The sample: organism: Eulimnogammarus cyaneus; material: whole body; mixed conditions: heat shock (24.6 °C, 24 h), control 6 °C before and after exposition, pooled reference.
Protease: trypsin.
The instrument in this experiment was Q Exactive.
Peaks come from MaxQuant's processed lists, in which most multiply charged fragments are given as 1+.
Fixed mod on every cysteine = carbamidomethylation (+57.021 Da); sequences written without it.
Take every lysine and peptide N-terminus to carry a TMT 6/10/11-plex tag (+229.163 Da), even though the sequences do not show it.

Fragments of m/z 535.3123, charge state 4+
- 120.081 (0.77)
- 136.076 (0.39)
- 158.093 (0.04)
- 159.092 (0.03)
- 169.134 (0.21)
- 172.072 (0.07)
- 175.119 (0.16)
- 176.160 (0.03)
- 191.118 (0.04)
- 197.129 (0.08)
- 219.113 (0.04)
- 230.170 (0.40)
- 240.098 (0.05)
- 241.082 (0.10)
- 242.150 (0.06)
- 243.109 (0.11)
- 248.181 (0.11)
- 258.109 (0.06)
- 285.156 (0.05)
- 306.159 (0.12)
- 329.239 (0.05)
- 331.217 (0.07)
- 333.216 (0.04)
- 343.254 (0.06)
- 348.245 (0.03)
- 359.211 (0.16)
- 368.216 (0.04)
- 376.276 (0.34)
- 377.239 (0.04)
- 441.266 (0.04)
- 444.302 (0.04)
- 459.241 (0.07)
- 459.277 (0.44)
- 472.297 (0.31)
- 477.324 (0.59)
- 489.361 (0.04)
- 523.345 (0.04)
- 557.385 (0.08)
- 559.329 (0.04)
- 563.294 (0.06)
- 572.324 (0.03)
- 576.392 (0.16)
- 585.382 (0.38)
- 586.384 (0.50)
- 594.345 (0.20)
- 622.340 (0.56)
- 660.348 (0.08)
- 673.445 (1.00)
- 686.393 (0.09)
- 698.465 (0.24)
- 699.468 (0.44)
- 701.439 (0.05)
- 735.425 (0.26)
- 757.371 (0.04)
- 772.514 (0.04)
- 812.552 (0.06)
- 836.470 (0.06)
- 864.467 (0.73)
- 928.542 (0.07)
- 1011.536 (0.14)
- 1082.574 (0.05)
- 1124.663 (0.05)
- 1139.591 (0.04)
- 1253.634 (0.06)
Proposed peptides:
1. TQYLEFAGNIVPVTK, probability 0.99
Chemical formula: C94[13C]8H162N20[15N]2O27
Calculated monoisotopic mass: 2137.2189 Da
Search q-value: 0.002
Observed mass: 2137.220 Da
Order not shown by the fragments: none
Ions assigned: 673.445 [y(4)], 120.081 [immonium F], 864.467 [b(5)], 477.324 [y(2)], 622.340 [b(3)], 459.277 [b(2)], 230.170 [cleaved tag], 136.076 [immonium Y], 376.276 [y(1)], 735.425 [b(4)], 169.134 [int. VP-CO], 594.345 [a(3)], 576.392 [y(3)], 1011.536 [b(6)], 243.109 [int. AGN], 197.129 [int. VP], 331.217 [b(1)], 172.072 [int. GN], 1253.634 [b(9)], 836.470 [a(5)], 1082.574 [b(7)], 285.156 [int. GNI], 219.113 [int. FA], 772.514 [y(5)], 1139.591 [b(8)], 191.118 [int. FA-CO], 441.266 [b(2)-H2O]